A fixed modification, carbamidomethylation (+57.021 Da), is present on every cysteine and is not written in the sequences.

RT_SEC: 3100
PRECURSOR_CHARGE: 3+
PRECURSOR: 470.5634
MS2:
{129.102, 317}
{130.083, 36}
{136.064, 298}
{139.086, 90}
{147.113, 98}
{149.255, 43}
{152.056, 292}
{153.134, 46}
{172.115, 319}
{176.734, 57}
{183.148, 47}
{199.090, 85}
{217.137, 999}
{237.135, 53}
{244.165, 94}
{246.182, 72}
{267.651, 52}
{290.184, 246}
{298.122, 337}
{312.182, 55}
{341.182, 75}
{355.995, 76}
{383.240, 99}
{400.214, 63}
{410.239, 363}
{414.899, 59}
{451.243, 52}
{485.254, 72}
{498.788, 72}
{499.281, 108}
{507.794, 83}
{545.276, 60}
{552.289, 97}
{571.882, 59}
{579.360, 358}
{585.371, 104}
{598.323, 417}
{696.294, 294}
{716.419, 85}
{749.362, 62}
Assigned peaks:
147.113: y1 +K
246.182: y2 +V
383.240: y3 +H
579.360: y5 +PV
290.184: y5^2+
716.419: y6 +H
507.794: y9^2+ +QAV
414.899: y11^3+ +PM
129.102: y1-18
499.281: y9-17^2+
298.122: b3-98
Proposed peptides: {"S[Phospho]PMQAVHPVHVK": "99%"}
Mods: phosphorylation on S1; Bonds covered: 7 of 11; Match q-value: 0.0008; Protein match: Forkhead box protein P1 (FOXP1, Q9H334); Taxon: Homo sapiens; Residues the ladder does not order: P2-M3, Q4-V6, P8-V9

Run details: Sample from Homo sapiens. Proteins were digested with trypsin. MS instrument: Q Exactive.